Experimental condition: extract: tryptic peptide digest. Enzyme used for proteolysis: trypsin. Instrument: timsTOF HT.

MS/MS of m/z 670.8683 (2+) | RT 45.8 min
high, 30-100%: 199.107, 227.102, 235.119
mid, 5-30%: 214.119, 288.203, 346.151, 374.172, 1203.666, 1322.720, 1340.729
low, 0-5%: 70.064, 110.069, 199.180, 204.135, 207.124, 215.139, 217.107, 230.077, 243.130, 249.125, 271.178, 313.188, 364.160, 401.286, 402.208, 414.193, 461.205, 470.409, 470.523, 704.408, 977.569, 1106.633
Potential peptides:
1. HPEFSTQLILR	0.99
Modified residues: none
Formula: C61H97N17O17
Theoretical neutral mass: 1339.7248 Da
Matched intensity: 86%
Protein: Albumin (LOC106041911, A0A8B9EC57)
Protein's organism: Anser cygnoides
Measured neutral mass: 1339.722 Da
Peak annotations:
70.064 Imm-P
110.069 Imm-H
199.107 int(PE-CO)
207.124 a2
217.107 b2-H2O
227.102 int(PE)
235.119 b2
271.178 y2-NH3
288.203 y2
346.151 b3-H2O
364.160 b3
374.172 int(PEF)
401.286 y3
414.193 b7++
461.205 int(PEFS)
977.569 y8
1106.633 y9
1203.666 y10
1340.729 prec